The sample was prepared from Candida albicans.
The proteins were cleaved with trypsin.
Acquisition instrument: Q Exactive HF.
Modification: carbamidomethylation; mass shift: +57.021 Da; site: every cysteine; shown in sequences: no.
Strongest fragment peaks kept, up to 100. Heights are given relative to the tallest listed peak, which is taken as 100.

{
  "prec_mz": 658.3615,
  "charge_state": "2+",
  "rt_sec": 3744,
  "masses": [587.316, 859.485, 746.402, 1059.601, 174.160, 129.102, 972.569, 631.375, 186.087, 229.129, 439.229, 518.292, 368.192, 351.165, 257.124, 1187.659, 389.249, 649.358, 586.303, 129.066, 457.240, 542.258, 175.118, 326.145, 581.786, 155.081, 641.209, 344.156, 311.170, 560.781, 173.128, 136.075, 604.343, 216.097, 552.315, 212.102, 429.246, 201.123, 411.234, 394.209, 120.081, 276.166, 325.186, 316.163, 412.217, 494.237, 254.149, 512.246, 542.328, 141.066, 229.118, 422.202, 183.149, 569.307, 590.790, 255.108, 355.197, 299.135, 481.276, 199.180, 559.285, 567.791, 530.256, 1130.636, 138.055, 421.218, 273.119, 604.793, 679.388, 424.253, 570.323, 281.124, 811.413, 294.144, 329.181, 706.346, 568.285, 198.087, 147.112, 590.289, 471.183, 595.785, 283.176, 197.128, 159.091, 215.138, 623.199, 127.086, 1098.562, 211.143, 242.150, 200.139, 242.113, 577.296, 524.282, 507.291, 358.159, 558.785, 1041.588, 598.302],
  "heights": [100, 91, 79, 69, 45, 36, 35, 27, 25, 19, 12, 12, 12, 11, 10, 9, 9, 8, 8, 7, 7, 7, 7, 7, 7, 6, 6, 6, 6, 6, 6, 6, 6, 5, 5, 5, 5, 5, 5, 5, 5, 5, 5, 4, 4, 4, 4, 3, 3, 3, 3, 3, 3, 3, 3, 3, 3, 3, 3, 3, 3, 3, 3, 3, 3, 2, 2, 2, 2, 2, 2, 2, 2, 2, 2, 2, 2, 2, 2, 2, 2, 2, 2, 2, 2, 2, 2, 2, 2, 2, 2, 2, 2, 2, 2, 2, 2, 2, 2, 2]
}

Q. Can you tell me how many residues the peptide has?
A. Number of residues: 13.

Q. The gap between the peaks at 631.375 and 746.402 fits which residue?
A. Gap 115.027: aspartate (D), residue mass 115.027.

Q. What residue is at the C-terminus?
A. Arginine, symbol R.

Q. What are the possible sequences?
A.
1. GAGASLIDIEITR (high)

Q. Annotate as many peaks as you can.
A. 129.07: b2, 173.13: internal SL-CO, 175.12: y1, 186.09: b3, 197.13: internal IT-H2O, 198.09: internal GAS-H2O, 201.12: internal SL, 215.14: internal IT, 216.10: internal GAS, 229.12: internal ID, 229.13: a4, 257.12: b4, 276.17: y2, 316.16: a5, 326.15: b5-H2O, 329.18: internal GASL, 344.16: b5, 358.16: internal DIE, 389.25: y3, 429.25: a6, 439.23: b6-H2O, 457.24: b6, 518.29: y4, 542.33: a7, 552.32: b7-H2O, 570.32: b7, 631.38: y5, 649.36: precursor-H2O++, 746.40: y6, 859.49: y7, 972.57: y8, 1041.59: y9-H2O, 1059.60: y9, 1130.64: y10, 1187.66: y11

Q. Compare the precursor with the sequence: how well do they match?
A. Error -4.5 ppm vs. calculated m/z 658.3644.